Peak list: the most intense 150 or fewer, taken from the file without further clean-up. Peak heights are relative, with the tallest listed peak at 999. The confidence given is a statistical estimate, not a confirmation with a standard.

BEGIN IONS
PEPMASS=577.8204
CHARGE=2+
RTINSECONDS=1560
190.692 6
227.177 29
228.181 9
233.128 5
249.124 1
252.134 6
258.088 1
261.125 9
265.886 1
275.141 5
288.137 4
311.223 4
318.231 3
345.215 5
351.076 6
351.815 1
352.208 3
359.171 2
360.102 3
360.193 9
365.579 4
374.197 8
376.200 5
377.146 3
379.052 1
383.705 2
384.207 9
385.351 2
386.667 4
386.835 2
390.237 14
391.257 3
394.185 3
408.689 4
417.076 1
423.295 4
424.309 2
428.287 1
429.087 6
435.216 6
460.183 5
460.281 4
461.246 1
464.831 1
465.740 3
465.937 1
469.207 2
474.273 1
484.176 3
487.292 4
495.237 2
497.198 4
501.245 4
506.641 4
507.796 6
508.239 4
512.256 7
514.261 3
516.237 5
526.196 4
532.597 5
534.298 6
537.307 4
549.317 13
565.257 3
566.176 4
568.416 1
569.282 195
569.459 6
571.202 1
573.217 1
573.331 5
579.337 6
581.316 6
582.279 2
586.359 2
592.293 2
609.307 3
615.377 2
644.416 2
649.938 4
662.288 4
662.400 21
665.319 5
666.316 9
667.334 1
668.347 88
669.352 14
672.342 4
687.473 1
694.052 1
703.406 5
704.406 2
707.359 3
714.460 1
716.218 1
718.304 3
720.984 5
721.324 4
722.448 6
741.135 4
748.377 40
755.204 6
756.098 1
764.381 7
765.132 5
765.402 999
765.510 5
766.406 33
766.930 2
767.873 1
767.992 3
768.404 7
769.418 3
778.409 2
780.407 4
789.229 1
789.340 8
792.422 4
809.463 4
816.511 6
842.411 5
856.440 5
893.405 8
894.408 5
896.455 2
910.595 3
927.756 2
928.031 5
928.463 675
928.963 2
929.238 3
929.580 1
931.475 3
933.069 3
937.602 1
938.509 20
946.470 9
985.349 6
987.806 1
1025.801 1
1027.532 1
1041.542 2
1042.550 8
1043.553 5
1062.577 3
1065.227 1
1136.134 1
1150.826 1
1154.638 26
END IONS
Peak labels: 512.256 (y3), 569.282 (y4), 668.347 (y5), 765.402 (y6), 928.463 (y7), 1041.542 (y8), 227.177 (b2), 390.237 (b3), 487.292 (b4), 586.359 (b5), 495.237 (y3-17), 748.377 (y6-17), 1154.638 (p), 360.193 (YPV internal), 228.181 (b2 isotope), 669.352 (y5 isotope), 766.406 (y6 isotope)
Candidate: LIYPVGFW(+3.99)R
Probability correct: 85%
Competing matches: n/a
Modified residues: oxidation to kynurenine on W8 | Elemental formula: C58H83N13O12 | Precursor mass error: -1.9 ppm | Explained intensity: 81% | Protein match: Endonuclease III-like protein 1 (NTHL1, P78549) | Location: 167-175 | Species: Homo sapiens | Neutral mass: 1153.626 Da | Order not shown by the fragments: F7-R9

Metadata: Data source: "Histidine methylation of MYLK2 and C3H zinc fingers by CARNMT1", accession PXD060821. The study's record names Caenorhabditis elegans and Homo sapiens. The study characterises CARNMT1 as a protein histidine methyltransferase and identifies its cellular substrates. Extracts, subcellular fractions and GFP-Trap purified RNF113A-GFP from wild-type and CARNMT1 knockout HEK293-derived Flp-In T-REx cells were analysed by protein mass spectrometry to find histidine methylation present in wild type but missing in knockout cells. Sample conditions: strain: Flp-In T-REx 293 (HEK293-derived). The protein sample was treated with trypsin for digestion. MS/MS acquired on timsTOF Pro.